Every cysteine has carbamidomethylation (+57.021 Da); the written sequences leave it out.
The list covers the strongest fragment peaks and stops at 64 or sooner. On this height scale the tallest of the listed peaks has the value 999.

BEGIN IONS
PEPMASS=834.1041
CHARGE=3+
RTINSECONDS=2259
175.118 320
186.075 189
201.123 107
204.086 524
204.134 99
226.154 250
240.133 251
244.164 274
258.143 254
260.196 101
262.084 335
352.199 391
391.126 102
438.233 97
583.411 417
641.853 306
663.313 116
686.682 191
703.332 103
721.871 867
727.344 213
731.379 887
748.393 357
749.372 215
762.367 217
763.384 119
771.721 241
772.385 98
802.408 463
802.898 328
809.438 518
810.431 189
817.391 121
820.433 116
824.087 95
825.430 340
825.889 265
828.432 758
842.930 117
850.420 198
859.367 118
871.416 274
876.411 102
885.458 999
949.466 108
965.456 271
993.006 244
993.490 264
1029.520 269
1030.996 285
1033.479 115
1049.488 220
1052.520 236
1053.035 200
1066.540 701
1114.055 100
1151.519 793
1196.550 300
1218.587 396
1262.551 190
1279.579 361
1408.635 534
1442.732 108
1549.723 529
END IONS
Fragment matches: 175.118 y1, 240.133 b3-H2O, 258.143 b3, 352.199 y3-NH3, 641.853 b12++, 731.379 y7, 748.393 y20+++, 828.432 precursor-NH3+++, 842.930 y15++, 885.458 b16++, 993.006 b19++, 1029.520 y18-NH3++, 1066.540 b20++, 1218.587 y11
Peptide: GISPAPHRPVNRPQFDGSAFPPR (prob. 90%)
PTMs: none
Intensity explained: 33%
Bonds covered: 7 of 22

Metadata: Derived from Nasonia vitripennis. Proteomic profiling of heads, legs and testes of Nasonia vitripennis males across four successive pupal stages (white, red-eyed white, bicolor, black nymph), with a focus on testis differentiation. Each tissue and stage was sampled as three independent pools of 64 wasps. Protease used: trypsin. MS instrument: Q Exactive HF.